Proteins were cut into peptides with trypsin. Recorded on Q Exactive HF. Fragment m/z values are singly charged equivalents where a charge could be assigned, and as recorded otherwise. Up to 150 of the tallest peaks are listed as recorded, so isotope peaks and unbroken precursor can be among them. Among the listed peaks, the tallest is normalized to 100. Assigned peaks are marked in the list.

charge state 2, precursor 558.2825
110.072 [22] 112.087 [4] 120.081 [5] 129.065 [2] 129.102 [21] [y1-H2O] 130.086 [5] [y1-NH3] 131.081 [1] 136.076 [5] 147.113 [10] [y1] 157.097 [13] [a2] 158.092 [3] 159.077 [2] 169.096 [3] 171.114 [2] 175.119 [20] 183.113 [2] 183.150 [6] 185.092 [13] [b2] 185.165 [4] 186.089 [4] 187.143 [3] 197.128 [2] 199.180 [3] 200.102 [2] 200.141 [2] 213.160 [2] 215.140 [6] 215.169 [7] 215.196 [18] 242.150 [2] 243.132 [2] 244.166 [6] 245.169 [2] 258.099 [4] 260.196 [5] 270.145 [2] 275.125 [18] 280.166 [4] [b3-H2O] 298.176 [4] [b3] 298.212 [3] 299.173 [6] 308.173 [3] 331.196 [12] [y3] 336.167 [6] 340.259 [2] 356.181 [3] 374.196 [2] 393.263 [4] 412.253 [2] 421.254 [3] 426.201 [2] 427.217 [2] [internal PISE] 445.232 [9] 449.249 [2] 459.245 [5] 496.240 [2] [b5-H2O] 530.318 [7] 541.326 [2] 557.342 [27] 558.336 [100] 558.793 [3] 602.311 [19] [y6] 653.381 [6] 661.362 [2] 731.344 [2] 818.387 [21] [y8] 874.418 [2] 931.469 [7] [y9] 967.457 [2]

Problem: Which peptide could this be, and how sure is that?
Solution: SPISEPSSPSK - 0.99

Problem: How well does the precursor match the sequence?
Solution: The expected m/z is 558.2826, making the error -0.2 ppm.

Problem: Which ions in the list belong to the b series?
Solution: b2 and b3.